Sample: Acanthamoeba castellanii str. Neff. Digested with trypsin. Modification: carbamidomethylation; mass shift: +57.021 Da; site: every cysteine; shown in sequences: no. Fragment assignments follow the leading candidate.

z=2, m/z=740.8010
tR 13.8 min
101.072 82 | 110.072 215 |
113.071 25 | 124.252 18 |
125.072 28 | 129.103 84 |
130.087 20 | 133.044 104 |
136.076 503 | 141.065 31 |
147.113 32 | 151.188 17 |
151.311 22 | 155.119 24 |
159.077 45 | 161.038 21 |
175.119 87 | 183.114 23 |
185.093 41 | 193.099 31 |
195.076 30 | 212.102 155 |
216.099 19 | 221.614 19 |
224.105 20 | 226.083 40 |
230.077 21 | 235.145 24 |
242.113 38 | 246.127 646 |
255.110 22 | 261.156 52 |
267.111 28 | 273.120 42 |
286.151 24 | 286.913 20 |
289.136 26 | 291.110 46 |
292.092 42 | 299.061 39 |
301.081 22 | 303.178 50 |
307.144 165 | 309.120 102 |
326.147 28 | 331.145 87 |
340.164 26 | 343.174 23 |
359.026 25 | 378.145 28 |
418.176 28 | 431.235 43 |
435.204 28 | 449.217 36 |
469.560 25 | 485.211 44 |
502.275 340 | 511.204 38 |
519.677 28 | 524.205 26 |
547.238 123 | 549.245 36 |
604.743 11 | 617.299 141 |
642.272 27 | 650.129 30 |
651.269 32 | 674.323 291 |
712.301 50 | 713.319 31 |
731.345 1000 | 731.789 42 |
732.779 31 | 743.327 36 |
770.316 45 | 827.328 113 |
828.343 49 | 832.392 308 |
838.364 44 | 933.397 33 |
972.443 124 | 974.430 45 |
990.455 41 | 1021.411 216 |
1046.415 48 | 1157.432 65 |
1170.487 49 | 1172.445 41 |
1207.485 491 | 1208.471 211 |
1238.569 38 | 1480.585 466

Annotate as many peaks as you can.
147.113 y1 +K, 307.144 y2 +C, 435.204 y3 +Q, 549.245 y4 +N, 712.301 y5 +Y, 827.328 y6 +D, 1021.411 y8 +GH, 511.204 y8^2, 1207.485 y10 +GE, 331.145 b3 +CIG, 1046.415 b9, 129.103 y1-18, 130.087 y1-17, 418.176 y3-17, 1157.432 b10-17, 133.044 a1, 246.127 a2, 731.789 precursor-18^2, 101.072 Imm-Q, 110.072 Imm-H, 136.076 Imm-Y

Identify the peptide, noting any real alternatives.
CIGEGHDYNQCK
Confidence: 99%

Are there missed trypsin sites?
No.

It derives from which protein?
CBS domain containing protein (ACA1_246090, L8GMN2), residues 61 to 72.